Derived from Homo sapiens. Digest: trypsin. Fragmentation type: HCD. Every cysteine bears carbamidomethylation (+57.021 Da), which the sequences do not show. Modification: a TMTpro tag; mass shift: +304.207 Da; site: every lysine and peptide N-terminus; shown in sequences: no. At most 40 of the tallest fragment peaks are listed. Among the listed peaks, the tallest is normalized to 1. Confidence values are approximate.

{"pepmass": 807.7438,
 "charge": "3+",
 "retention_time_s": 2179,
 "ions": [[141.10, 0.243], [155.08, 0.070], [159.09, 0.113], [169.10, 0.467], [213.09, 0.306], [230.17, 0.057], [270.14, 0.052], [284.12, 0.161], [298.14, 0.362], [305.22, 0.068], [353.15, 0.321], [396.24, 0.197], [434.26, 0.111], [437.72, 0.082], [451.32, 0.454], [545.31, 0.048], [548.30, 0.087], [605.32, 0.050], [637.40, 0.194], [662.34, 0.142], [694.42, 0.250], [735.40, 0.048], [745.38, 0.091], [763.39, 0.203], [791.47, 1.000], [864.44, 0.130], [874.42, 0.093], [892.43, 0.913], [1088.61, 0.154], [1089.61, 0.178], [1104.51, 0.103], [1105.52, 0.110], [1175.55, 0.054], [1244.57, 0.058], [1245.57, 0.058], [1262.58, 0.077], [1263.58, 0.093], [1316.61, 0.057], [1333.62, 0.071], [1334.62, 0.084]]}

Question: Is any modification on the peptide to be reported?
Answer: Negative.

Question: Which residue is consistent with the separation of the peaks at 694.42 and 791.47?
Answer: The match is proline (P): gap 97.05, residue mass 97.05.

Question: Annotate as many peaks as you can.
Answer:
y1 +K: 451.32
y2 +W: 637.40
y3 +G: 694.42
y4 +P: 791.47
y4(2+): 396.24
y7 +PAE: 1088.61
b1 +E: 434.26
b2 +N: 548.30
b3 +G: 605.32
b4 +G: 662.34
b5 +T: 763.39
b6 +E: 892.43
b8 +PD: 1104.51
b9 +A: 1175.55
b10 +S: 1262.58
b11 +A: 1333.62
b5-18: 745.38
b6-18: 874.42
b10-18: 1244.57
a5: 735.40
a6: 864.44
int. AP-28: 141.10
int. PG: 155.08
int. AP: 169.10
int. PD: 213.09
int. PDA: 284.12
int. PAE: 298.14
imm W: 159.09
whole tag: 305.22
y7 isotope: 1089.61
b8 isotope: 1105.52
b10-18 isotope: 1245.57
b10 isotope: 1263.58
b11 isotope: 1334.62

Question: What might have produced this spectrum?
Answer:
1. ENGGTEPDASAPAEPGWK [99%]

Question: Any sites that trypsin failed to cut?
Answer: There are none.